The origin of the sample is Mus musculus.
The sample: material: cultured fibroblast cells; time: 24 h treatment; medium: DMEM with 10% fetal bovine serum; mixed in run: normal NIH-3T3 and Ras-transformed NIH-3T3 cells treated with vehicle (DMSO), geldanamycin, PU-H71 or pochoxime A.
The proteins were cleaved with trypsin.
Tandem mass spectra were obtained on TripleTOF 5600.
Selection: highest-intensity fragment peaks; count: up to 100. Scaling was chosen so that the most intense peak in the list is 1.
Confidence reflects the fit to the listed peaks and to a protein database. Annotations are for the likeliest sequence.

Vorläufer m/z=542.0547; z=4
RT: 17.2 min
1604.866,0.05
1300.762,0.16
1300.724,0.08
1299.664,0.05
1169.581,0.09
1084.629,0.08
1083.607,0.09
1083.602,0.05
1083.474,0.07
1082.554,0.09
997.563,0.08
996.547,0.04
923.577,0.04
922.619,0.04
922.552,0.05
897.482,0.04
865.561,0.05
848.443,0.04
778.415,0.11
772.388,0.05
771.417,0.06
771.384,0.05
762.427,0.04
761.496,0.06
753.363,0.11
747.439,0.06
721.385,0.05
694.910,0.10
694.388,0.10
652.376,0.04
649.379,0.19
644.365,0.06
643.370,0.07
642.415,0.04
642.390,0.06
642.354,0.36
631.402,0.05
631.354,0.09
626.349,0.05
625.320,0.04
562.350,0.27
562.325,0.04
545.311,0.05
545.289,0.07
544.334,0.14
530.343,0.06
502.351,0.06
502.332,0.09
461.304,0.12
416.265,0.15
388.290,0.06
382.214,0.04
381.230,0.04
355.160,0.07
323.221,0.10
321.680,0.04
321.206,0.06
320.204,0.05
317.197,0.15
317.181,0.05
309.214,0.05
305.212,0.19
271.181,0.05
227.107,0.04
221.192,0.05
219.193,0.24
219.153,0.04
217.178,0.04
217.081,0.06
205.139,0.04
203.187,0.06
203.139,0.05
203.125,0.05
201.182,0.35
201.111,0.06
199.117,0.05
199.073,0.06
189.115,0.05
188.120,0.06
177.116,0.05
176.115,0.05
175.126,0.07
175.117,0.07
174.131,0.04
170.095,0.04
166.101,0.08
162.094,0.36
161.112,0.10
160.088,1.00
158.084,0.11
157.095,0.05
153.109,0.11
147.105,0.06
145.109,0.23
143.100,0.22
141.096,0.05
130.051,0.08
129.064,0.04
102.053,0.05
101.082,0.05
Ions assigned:
175.117,y1
416.265,y3
545.311,y4
642.354,y5
321.680,y5++
1300.762,y8
694.388,y9++
130.051,b1
562.350,b2
649.379,b3
778.415,b4
762.427,b8++
271.181,y2-NH3
625.320,y5-NH3
544.334,b2-H2O
848.443,b5-NH3
355.160,internal PEQ
305.212,tag ion
Call: (+42.01)-SK(+304.21)SESPK(+304.21)EPEQLR
Chance of being right: 99%
Mods: acetylation on the N-terminus, an iTRAQ 8-plex tag on K2 and an iTRAQ 8-plex tag on K7
Chemical formula: C79[13C]14H157N25[15N]2O31
Protein match: Heterogeneous nuclear ribonucleoprotein A1 (Hnrnpa1, P49312)
Organism: Mus musculus
Measured neutral mass: 2164.190 Da
Order taken from the database: P6-E8, Q11-L12